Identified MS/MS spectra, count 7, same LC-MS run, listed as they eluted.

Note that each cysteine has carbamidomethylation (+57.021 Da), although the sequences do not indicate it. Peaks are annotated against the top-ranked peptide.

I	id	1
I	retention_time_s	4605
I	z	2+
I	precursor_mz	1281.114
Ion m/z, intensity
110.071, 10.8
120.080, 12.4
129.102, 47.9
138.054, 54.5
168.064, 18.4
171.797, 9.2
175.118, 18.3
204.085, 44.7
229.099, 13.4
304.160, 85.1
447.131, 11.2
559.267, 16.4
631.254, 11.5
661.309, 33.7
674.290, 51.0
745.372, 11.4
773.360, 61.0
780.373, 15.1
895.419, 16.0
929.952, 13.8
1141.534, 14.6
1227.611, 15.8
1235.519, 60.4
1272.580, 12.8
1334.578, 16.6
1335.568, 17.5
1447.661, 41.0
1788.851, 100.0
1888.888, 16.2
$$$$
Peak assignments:
mz,ion
175.118,y1 +R
304.160,y2 +E
661.309,y5 +LED
1235.519,y10
1334.578,y11 +V
1447.661,y12 +L
1788.851,y15 +PMI
559.267,b5
674.290,b6 +D
773.360,b7 +V
1227.611,b11
1272.580,prec-NH3²⁺
229.099,internal-PM
447.131,internal-DTDD
Hits:
* VKDTDDVPMILVGNKCDLEDER [fairly high, 90%]
Modifications: only the fixed ones | Monoisotopic mass: 2560.2149 Da | Bonds covered: 9 of 21 | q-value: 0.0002 | Organism: Mus musculus

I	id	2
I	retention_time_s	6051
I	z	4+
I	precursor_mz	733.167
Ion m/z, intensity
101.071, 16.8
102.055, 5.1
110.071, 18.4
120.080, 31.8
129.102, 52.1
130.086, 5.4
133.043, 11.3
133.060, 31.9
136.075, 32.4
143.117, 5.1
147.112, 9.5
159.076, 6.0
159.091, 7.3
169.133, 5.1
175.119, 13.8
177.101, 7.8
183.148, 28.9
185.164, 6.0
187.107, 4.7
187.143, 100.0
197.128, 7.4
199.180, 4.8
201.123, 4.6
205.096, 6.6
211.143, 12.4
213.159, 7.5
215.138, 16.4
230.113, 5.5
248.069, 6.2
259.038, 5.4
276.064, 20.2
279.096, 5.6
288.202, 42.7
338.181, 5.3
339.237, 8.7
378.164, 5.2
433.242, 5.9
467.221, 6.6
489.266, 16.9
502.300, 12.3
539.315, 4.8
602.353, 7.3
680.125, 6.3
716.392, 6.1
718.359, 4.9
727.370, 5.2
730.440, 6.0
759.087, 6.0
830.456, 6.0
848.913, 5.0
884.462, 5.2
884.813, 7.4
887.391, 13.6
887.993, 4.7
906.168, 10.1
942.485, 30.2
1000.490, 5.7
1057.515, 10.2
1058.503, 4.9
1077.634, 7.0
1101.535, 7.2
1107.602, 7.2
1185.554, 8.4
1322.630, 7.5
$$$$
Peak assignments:
mz,ion
175.119,y1 +R
288.202,y2 +I
716.392,y6
942.485,y8 +PE
1057.515,y9 +D
1322.630,y11 +HQ
718.359,y12²⁺ +I
1107.602,y19²⁺
215.138,b2 +TI
197.128,b2-H2O
187.143,a2
339.237,internal-PIK
502.300,internal-PIKY
101.071,imm(Q)
102.055,imm(E)
110.071,imm(H)
136.075,imm(Y)
Hits:
* TIPIKYPLKEIVVIHQDPEALEDIR [fairly high, 90%]
Modifications: none | Monoisotopic mass: 2928.6324 Da | Bonds covered: 9 of 24 | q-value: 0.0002 | Organism: Mus musculus

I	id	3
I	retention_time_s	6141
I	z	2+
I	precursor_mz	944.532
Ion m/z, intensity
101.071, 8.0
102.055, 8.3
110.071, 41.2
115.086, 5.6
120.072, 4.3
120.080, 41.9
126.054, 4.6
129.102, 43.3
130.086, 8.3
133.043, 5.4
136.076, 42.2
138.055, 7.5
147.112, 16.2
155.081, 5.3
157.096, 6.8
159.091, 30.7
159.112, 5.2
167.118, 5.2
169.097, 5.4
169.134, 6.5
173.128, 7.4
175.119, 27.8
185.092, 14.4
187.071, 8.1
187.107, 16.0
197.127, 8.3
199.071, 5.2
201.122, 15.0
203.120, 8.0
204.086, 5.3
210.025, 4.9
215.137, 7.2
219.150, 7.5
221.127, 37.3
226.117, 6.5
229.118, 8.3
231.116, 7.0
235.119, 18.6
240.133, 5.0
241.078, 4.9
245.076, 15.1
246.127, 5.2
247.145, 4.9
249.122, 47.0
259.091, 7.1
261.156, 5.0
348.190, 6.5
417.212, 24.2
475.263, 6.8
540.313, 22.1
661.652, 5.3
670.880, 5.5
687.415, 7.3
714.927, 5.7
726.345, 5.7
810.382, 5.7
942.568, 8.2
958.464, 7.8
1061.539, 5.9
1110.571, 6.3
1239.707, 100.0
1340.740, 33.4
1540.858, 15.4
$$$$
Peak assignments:
mz,ion
175.119,y1 +R
475.263,y4 +GKD
687.415,y6 +LV
942.568,y9 +VGV
1239.707,y12 +PAE
1340.740,y13 +T
670.880,y13²⁺
1540.858,y15 +SI
249.122,b2 +TF
348.190,b3 +V
231.116,b2-H2O
417.212,b4-H2O
221.127,a2
129.102,internal-VG-CO
157.096,internal-VG
159.112,internal-VS-CO
169.097,internal-PA
173.128,internal-SI-CO
187.107,internal-VS
197.127,internal-IT-H2O
201.122,internal-SI
215.137,internal-IT
219.150,internal-FV-CO
229.118,internal-EV
247.145,internal-FV
102.055,imm(E)
120.080,imm(F)
Hits:
* TFVSITPAEVGVLVGKDR [fairly high, 90%]
Modifications: none | Monoisotopic mass: 1887.0466 Da | Bonds covered: 8 of 17 | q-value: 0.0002 | Organism: Mus musculus

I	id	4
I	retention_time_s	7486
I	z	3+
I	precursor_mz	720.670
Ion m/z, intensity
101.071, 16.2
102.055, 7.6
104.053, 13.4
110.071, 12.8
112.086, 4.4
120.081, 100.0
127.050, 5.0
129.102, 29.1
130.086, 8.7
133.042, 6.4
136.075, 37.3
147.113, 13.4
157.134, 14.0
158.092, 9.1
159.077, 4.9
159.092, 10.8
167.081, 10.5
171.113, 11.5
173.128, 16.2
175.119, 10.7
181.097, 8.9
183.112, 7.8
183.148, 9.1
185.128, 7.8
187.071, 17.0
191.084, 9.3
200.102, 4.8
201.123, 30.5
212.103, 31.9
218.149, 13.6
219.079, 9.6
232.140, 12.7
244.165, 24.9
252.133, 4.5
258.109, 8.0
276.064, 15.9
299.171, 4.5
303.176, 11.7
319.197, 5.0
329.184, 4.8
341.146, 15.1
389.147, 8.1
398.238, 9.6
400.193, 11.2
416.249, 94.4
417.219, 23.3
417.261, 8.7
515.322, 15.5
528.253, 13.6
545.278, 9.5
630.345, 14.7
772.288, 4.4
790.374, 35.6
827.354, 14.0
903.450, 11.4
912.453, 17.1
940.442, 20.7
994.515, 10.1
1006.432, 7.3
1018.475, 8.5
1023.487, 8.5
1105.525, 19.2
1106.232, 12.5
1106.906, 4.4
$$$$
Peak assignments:
mz,ion
147.113,y1 +K
218.149,y2 +A
319.197,y3 +T
416.249,y4 +P
515.322,y5 +V
630.345,y6 +D
790.374,y7 +C
903.450,y8 +I
1018.475,y9 +D
1105.525,y10 +S
219.079,b2 +MS
772.288,b7
129.102,y1-H2O
130.086,y1-NH3
201.123,y2-NH3
398.238,y4-H2O
191.084,a2
157.134,internal-AL-CO
171.113,internal-VA
185.128,internal-AL
276.064,internal-CD
389.147,internal-DIC
104.053,imm(M)
120.081,imm(F)
133.042,imm(C(cam))
Hits:
* MSSFGDFVALSDICDVPTAK [high, 99%]
Modifications: only the fixed ones | Monoisotopic mass: 2158.9915 Da | Bonds covered: 12 of 19 | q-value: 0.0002 | Organism: Mus musculus

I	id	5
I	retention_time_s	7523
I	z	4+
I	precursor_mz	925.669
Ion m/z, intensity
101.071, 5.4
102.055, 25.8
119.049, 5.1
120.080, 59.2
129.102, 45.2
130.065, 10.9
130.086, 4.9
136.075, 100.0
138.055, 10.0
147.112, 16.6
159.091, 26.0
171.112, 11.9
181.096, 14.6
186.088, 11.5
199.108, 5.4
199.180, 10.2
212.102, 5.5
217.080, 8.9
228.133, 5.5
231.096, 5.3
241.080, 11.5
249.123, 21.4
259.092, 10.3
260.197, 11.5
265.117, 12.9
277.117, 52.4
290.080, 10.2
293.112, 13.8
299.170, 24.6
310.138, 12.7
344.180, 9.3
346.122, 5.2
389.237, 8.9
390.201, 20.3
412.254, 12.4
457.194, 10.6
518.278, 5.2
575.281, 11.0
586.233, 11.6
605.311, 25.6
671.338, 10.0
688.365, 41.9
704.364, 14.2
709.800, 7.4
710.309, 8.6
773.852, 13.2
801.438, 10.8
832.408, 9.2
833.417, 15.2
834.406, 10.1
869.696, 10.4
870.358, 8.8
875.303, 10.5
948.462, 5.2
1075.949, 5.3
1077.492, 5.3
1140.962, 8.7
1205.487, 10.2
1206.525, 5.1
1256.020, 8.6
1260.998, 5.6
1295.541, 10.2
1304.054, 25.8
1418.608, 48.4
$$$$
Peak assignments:
mz,ion
147.112,y1 +K
260.197,y2 +L
389.237,y3 +E
518.278,y4 +E
605.311,y5 +S
704.364,y6 +V
833.417,y7 +E
948.462,y8 +D
1077.492,y9 +E
1206.525,y10 +E
1418.608,y12 +PD
709.800,y12²⁺
773.852,y13²⁺ +K
1075.949,y17²⁺
1304.054,y21²⁺
869.696,y21³⁺
277.117,b2 +FE
390.201,b3 +I
688.365,b6 +INA
801.438,b7 +I
129.102,y1-H2O
130.086,y1-NH3
344.180,y6-NH3²⁺
1295.541,y21-NH3²⁺
671.338,b6-NH3
249.123,a2
171.112,internal-PT-CO
181.096,internal-PT-H2O
186.088,internal-NA
199.108,internal-PT
217.080,internal-SE
228.133,internal-IN
231.096,internal-TE
241.080,internal-EE-H2O
259.092,internal-EE
265.117,internal-YE-CO
290.080,internal-EC
293.112,internal-YE
299.170,internal-INA
346.122,internal-SEE
412.254,internal-IINA
586.233,internal-PTEEE
102.055,imm(E)
120.080,imm(F)
136.075,imm(Y)
159.091,imm(W)
Hits:
* FEIINAIYEPTEEECEWKPDEEDEVSEELK [high, 99%]
Modifications: only the fixed ones | Monoisotopic mass: 3698.6346 Da | Bonds covered: 18 of 29 | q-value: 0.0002 | Organism: Mus musculus

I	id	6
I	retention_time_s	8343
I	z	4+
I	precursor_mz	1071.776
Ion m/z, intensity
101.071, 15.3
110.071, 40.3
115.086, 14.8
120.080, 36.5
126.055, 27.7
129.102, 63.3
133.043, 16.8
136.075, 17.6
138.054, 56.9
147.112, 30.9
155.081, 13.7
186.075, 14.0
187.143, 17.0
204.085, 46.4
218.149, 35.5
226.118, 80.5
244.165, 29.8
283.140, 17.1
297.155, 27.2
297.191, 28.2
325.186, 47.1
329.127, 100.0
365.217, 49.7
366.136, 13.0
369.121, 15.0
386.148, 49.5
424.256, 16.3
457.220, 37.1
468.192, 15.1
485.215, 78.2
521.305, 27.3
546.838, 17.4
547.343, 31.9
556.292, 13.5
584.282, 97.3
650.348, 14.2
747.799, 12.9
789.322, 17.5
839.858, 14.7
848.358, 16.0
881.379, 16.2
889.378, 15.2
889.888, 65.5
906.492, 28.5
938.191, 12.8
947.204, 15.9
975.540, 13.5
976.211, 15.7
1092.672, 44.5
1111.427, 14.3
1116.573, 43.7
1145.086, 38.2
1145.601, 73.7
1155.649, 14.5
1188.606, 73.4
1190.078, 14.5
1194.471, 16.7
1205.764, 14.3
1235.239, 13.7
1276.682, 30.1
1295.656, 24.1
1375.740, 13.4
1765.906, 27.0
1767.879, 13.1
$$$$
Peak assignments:
mz,ion
147.112,y1 +K
218.149,y2 +A
365.217,y3 +F
521.305,y5 +GV
650.348,y6 +E
906.492,y8 +KQ
1276.682,y11 +EQL
1375.740,y12 +V
1765.906,y15 +NEF
1116.573,y20²⁺
1145.086,y21²⁺ +G
1188.606,y22²⁺ +S
1295.656,y24²⁺ +TI
329.127,b3 +CPA
386.148,b4 +G
485.215,b5 +V
584.282,b6 +V
747.799,b14²⁺
129.102,y1-H2O
789.322,b15-H2O²⁺
889.378,b17-H2O²⁺
133.043,a1
457.220,a5
155.081,internal-GP
226.118,internal-PQ
283.140,internal-GPQ
297.155,internal-PQA
325.186,internal-PAGV
424.256,internal-PAGVV
101.071,imm(Q)
110.071,imm(H)
120.080,imm(F)
Hits:
* CPAGVVPACHNSEDTVTISGPQAAVNEFVEQLKQEGVFAK [fairly high, 90%]
Modifications: only the fixed ones | Monoisotopic mass: 4283.0627 Da | Bonds covered: 18 of 39 | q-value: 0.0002 | Organism: Mus musculus

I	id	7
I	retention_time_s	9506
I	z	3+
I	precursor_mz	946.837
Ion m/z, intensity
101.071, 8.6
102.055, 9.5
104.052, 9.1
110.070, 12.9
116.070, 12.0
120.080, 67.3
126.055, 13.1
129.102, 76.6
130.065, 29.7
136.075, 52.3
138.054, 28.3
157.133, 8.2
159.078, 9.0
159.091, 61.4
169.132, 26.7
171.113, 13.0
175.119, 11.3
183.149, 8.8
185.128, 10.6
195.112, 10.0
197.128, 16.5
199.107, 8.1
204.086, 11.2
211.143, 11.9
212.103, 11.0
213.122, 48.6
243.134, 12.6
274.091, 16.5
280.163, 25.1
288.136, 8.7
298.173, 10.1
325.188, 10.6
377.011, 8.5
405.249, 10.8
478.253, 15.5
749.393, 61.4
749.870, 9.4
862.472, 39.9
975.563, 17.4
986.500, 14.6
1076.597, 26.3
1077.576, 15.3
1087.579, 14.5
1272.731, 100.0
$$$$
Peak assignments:
mz,ion
175.119,y1 +R
749.393,y7
862.472,y8 +I
975.563,y9 +L
1076.597,y10 +T
1272.731,y12 +PV
159.078,b2 +GT
478.253,b10-H2O²⁺
157.133,internal-AI-CO
169.132,internal-PV-CO
171.113,internal-IG
185.128,internal-AI
197.128,internal-PV
243.134,internal-LE
288.136,internal-WT
102.055,imm(E)
104.052,imm(M)
120.080,imm(F)
136.075,imm(Y)
159.091,imm(W)
Hits:
* GTGKWTAISALEYGMPVTLIGEAVFAR [fairly high, 90%]
Modifications: none | Monoisotopic mass: 2837.4786 Da | Bonds covered: 7 of 26 | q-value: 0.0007 | Organism: Mus musculus

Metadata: organism=Mus musculus. Proteomic profiling of small extracellular vesicles secreted by maturing osteoclasts differentiated from the mouse RAW264.7 cell line with RANKL and M-CSF. A single run of the vesicle fraction was analyzed to catalogue vesicle proteins. Conditions of this sample: strain: RAW264.7; material: small extracellular vesicles from maturing osteoclasts; treatment: RANKL 100 ng/mL and M-CSF 10 ng/mL; medium: alpha-MEM with 10% FBS; extract: 100,000 g pellet, tryptic digest. Peptides were produced with trypsin as the protease. Acquired on Q Exactive.